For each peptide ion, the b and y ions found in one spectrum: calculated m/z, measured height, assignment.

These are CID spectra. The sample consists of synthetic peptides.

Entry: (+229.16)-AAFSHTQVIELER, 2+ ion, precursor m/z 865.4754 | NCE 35
301.207; I=39 (b1)
304.162; I=3 (y2)
372.244; I=69 (b2)
417.246; I=36 (y3)
422.729; I=14 (b6++)
486.759; I=39 (b7++)
519.313; I=67 (b3)
536.293; I=50 (b8++)
546.288; I=19 (y4)
562.807; I=3 (y9++)
592.835; I=32 (b9++)
606.345; I=59 (b4)
657.356; I=63 (b10++)
659.372; I=29 (y5)
679.857; I=3 (y11++)
713.898; I=18 (b11++)
715.375; I=32 (y12++)
743.404; I=36 (b5)
758.441; I=26 (y6)
778.420; I=12 (b12++)
844.451; I=22 (b6)
886.499; I=27 (y7)
972.510; I=30 (b7)
987.547; I=73 (y8)
1071.578; I=43 (b8)
1124.606; I=70 (y9)
1184.662; I=32 (b9)
1211.638; I=100 (y10)
1313.705; I=36 (b10)
1358.706; I=55 (y11)
1426.789; I=8 (b11)
1429.743; I=49 (y12)
1555.832; I=40 (b12)

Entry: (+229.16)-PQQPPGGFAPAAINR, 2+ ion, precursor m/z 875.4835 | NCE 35
289.162; I=1 (y2)
402.246; I=3 (y3)
430.243; I=1 (y8++)
455.282; I=20 (b2)
458.754; I=1 (y9++)
473.283; I=9 (y4)
487.264; I=1 (y10++)
544.320; I=1 (y5)
583.340; I=59 (b3)
584.317; I=13 (y12++)
641.373; I=12 (y6)
648.346; I=2 (y13++)
680.393; I=4 (b4)
712.410; I=5 (y7)
777.446; I=1 (b5)
834.467; I=4 (b6)
859.478; I=4 (y8)
891.489; I=1 (b7)
916.500; I=2 (y9)
973.521; I=8 (y10)
1038.557; I=5 (b8)
1070.574; I=13 (y11)
1109.594; I=20 (b9)
1167.627; I=100 (y12)
1206.647; I=1 (b10)
1277.684; I=6 (b11)
1295.686; I=7 (y13)
1348.721; I=4 (b12)
1423.744; I=3 (y14)
1461.805; I=3 (b13)
1575.848; I=9 (b14)

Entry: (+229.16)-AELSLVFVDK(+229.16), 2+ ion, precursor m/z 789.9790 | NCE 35
301.207; I=10 (b1)
376.276; I=100 (y1)
430.250; I=30 (b2)
475.300; I=3 (y6++)
491.303; I=19 (y2)
543.334; I=26 (b3)
575.358; I=1 (y8++)
590.371; I=39 (y3)
630.366; I=27 (b4)
639.879; I=2 (y9++)
737.440; I=61 (y4)
743.450; I=38 (b5)
836.508; I=37 (y5)
842.518; I=59 (b6)
949.592; I=16 (y6)
989.587; I=38 (b7)
1036.624; I=33 (y7)
1088.655; I=24 (b8)
1149.708; I=23 (y8)
1203.682; I=93 (b9)
1278.751; I=14 (y9)

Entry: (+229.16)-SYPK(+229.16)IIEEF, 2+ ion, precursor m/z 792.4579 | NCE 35
317.202; I=8 (b1)
467.792; I=15 (b4++)
480.266; I=10 (b2)
524.334; I=30 (b5++)
580.876; I=39 (b6++)
645.397; I=78 (b7++)
709.918; I=100 (b8++)
934.576; I=1 (b4)
1007.597; I=1 (y6)
1047.660; I=4 (b5)
1104.650; I=26 (y7)
1160.744; I=3 (b6)
1267.714; I=7 (y8)
1289.787; I=2 (b7)

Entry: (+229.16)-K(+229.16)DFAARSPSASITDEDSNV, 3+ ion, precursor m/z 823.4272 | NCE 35
351.731; I=22 (b2++)
460.784; I=4 (b4++)
574.353; I=7 (b6++)
617.869; I=7 (b7++)
702.455; I=7 (b2)
709.911; I=7 (b9++)
745.430; I=15 (b10++)
774.860; I=22 (y15++)
779.305; I=100 (y7)
788.946; I=22 (b11++)
845.488; I=33 (b12++)
896.012; I=30 (b13++)
953.525; I=56 (b14++)
1018.047; I=30 (b15++)
1075.560; I=52 (b16++)
1119.076; I=30 (b17++)
1176.098; I=44 (b18++)

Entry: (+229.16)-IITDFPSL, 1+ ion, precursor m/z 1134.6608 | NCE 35
343.254; I=4 (b1)
456.338; I=9 (b2)
557.386; I=6 (b3)
672.413; I=100 (b4)
792.414; I=2 (y7)
819.481; I=71 (b5)
916.534; I=5 (b6)
1003.566; I=8 (b7)